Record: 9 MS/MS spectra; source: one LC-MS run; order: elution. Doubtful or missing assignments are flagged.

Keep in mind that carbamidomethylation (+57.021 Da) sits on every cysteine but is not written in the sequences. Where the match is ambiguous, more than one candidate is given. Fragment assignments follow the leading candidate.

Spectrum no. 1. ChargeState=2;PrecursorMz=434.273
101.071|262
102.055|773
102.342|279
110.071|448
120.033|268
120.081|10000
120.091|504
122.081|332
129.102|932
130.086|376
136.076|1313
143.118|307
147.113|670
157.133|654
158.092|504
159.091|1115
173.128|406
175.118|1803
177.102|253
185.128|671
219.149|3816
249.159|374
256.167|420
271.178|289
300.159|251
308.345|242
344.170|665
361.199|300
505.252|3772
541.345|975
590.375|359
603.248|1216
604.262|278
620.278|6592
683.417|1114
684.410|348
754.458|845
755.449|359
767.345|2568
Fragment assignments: 175.118 y1 +R | 541.345 y5 | 271.178 y5²⁺ | 683.417 y7 +AA | 754.458 y8 +A | 185.128 b2 +IA | 256.167 b3 +A | 158.092 y1-NH3 | 157.133 a2
Proposed peptides:
  IAAAPLGVR: 0.75

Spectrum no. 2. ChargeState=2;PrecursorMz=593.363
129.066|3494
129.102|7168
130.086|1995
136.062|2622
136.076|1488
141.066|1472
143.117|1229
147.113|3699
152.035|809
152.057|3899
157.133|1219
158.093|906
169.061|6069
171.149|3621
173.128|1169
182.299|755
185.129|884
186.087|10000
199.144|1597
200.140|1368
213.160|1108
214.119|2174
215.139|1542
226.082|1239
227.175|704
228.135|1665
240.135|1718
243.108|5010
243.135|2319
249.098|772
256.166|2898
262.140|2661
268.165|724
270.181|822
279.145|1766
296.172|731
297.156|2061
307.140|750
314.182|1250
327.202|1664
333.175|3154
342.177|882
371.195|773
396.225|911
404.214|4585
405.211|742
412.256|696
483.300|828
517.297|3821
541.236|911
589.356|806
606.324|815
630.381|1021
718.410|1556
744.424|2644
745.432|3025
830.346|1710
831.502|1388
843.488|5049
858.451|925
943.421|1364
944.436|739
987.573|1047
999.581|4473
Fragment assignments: 147.113 y1 +K | 718.410 y7 | 831.502 y8 +L | 199.144 b2 +VV | 256.166 b3 +G | 129.102 y1-H2O | 130.086 y1-NH3 | 171.149 a2
Proposed peptides:
  VVGVLATANTLK: 0.80
Further peaks fit a co-eluting peptide: GQGVVNILAADK/2 at m/z 592.84, with 186.087 b2 | 243.108 b3 | 262.140 y2 | 333.175 y3 | 342.177 b4 | 404.214 y4 | 517.297 y5 | 630.381 y6 | 744.424 y7 | 999.581 y10

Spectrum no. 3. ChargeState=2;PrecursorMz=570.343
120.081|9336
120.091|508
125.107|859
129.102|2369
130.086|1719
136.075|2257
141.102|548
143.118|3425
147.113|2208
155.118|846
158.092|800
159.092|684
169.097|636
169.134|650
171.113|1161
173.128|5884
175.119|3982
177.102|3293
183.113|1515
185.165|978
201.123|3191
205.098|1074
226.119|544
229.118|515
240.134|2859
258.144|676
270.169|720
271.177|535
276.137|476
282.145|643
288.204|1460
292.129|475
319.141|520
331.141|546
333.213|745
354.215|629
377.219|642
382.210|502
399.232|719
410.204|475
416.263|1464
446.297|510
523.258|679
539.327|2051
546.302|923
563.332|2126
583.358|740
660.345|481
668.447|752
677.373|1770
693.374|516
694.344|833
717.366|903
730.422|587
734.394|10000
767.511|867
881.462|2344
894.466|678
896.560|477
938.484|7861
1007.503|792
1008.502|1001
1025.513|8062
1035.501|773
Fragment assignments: 175.119 y1 +R | 288.204 y2 +I | 668.447 y6 | 767.511 y7 +V | 896.560 y8 +E | 158.092 y1-NH3 | 271.177 y2-NH3 | 226.119 b3-H2O
Proposed peptides:
  GSVEVVPALIR: 0.90
Further peaks fit a co-eluting peptide: LSGFGNFQLR/2 at m/z 569.80, with 201.123 b2 | 258.144 b3 | 416.263 y3 | 563.332 y4 | 677.373 y5 | 734.394 y6 | 881.462 y7 | 938.484 y8 | 1025.513 y9

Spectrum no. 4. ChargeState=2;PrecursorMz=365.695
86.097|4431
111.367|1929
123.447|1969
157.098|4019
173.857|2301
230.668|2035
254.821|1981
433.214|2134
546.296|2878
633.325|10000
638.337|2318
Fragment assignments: 633.325 y6
Proposed peptides:
  PASQTAR: 0.30

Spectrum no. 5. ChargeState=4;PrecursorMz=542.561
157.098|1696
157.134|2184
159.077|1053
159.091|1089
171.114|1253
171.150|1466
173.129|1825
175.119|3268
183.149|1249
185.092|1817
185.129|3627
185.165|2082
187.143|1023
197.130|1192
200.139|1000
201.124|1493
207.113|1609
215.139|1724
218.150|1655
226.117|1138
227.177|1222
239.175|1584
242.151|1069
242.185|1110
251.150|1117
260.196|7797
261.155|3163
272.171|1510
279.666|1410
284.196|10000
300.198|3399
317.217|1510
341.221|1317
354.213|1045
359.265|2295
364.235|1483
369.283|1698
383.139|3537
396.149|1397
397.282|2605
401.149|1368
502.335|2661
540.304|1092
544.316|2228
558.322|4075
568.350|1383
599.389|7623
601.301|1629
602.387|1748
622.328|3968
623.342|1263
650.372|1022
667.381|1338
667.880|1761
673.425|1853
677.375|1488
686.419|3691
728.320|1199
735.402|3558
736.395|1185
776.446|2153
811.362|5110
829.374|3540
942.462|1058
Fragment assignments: 261.155 y2 +NK | 558.322 y5 +PSL | 279.666 y5²⁺ | 667.381 y13²⁺ | 227.177 b2 +LI | 364.235 b3 +H | 622.328 b5 +EE | 735.402 b6 +L | 667.880 y13²⁺+i
Proposed peptides:
  LIHEELVGALNHALVPSLNK: 0.80

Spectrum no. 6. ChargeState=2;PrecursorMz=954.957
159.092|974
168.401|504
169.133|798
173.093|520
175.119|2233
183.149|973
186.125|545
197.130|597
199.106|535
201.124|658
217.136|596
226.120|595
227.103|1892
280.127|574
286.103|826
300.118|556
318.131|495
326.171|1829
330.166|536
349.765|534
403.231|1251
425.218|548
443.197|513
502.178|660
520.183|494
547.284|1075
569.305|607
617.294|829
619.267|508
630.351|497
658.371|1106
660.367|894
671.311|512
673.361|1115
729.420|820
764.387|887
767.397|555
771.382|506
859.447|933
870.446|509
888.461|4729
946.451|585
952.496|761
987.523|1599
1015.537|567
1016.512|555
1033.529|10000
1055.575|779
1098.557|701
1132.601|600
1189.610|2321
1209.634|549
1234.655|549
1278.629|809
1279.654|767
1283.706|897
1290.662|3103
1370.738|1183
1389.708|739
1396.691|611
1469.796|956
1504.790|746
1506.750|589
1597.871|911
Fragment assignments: 175.119 y1 +R | 403.231 y3 +LD | 1033.529 y9 | 1132.601 y10 +V | 1189.610 y11 +G | 1290.662 y12 +T | 1504.790 y14 +DV | 520.183 b5 | 619.267 b6 +V | 1015.537 y9-H2O | 1016.512 y9-NH3 | 888.461 y17-H2O²⁺ | 286.103 b3-H2O | 502.178 b5-H2O | 946.451 prec-NH3²⁺ | 169.133 internal VP-CO | 197.130 internal VP | 199.106 internal PT | 201.124 internal VT | 300.118 internal TTD-H2O | 318.131 internal TTD
Proposed peptides:
  DSTTDVTGVPTGFIDLDR: 0.90
Further peaks fit a co-eluting peptide: ASFPEVYQVPMLGGQSAK/2 at m/z 954.98, with 547.284 y6 | 660.367 y7 | 987.523 y10 | 1506.750 y14

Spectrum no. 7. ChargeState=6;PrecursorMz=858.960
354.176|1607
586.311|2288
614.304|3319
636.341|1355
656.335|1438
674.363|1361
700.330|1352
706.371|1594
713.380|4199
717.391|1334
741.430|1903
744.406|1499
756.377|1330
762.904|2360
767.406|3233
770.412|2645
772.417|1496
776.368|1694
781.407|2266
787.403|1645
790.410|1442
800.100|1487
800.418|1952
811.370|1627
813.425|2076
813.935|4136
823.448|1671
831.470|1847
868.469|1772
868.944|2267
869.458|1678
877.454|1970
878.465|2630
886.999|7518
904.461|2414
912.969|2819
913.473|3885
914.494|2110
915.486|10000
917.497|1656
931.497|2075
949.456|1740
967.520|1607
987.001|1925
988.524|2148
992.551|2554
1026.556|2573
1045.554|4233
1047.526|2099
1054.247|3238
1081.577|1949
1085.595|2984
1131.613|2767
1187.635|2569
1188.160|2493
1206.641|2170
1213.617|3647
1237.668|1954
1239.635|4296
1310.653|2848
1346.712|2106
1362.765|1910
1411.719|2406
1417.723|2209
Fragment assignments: -
Proposed peptides: none found

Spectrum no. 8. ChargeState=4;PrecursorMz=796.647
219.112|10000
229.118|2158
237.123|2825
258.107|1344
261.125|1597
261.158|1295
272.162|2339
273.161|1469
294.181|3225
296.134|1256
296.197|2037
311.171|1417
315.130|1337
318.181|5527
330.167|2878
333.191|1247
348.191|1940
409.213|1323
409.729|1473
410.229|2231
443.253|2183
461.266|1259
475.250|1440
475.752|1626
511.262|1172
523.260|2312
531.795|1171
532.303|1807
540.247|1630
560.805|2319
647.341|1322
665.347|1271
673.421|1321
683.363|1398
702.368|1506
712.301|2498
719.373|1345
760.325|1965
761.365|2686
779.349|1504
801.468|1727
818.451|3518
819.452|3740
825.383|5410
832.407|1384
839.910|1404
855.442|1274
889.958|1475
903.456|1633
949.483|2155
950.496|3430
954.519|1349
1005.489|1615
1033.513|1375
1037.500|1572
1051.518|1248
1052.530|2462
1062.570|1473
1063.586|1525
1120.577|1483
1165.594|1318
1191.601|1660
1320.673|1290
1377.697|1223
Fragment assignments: 261.158 y2 +NK | 348.191 y3 +S | 461.266 y4 +L | 673.421 y6 +VL | 801.468 y7 +Q | 1052.530 y19²⁺ | 903.456 y24³⁺ | 261.125 b2 +M(+15.99)L | 443.253 y4-H2O | 311.171 b3-CH4SO | 779.349 b7-H2O
Proposed peptides:
  M(+15.99)LNTSFSPWPSFTKEEADAVQQVLLSNK: 0.65

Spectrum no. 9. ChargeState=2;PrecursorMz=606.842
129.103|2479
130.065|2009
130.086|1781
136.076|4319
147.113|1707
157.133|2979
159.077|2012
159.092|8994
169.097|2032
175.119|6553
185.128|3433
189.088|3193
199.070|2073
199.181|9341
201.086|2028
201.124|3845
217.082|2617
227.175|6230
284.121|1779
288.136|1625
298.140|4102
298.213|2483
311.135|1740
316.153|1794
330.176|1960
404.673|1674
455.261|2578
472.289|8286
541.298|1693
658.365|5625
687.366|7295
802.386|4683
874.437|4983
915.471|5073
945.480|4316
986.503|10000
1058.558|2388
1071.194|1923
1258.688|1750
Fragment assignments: 175.119 y1 +R | 687.366 y5 | 802.386 y6 +D | 915.471 y7 +L | 986.503 y8 +A | 227.175 b2 +LL | 298.213 b3 +A | 541.298 y9-H2O²⁺ | 199.181 a2
Proposed peptides:
  LLALDFAFFR: 0.95
Further peaks fit a co-eluting peptide: DTVVFSIIASEWPTVR/3 at m/z 607.32, with 217.082 b2 | 472.289 y4 | 658.365 y5 | 874.437 y7 | 945.480 y8 | 1058.558 y9

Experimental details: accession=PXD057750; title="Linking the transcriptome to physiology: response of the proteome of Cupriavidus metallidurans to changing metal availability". This sample is of Cupriavidus metallidurans CH34 origin. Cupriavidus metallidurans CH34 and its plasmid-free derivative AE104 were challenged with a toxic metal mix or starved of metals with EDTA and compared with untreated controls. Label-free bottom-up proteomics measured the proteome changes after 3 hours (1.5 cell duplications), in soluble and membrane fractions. Conditions of this sample: medium: Tris-buffered mineral salt medium with sodium gluconate. Proteolysis was carried out with trypsin. Instrument and fragmentation method: Orbitrap Exploris 480, HCD.